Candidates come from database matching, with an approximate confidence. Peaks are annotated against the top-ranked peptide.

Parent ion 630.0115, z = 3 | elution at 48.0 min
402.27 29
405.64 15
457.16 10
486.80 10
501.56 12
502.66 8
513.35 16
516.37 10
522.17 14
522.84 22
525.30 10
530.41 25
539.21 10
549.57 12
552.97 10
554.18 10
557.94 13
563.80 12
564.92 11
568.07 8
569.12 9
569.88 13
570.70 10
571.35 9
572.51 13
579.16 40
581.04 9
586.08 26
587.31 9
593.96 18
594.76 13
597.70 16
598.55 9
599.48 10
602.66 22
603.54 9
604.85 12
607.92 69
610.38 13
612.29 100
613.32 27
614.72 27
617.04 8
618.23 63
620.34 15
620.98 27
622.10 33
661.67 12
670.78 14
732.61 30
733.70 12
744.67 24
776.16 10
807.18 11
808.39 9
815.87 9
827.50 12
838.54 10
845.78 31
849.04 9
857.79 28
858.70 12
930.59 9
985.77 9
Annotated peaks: {"b11²⁺": 579.16, "y8": 845.78, "y7": 732.61, "y4": 402.27, "b17²⁺": 857.79, "y5 or y10²⁺": 530.41, "b6": 572.51, "y7 13C": 733.70, "b9": 930.59}
Proposed peptides:
1. SAVDKAQETLLTTQGAVR: 99%
Elemental formula: C79H138N24O29
Calculated monoisotopic mass: 1887.0062 Da
Mass error: +3.4 ppm
Share of listed intensity explained: 19%
Bond coverage: 6 of 17
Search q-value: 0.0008
Measured neutral mass: 1887.013 Da

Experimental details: Proteins were proteolysed with trypsin. Spectrometer: LTQ Orbitrap Elite. Fragment tolerance: 0.5 m/z.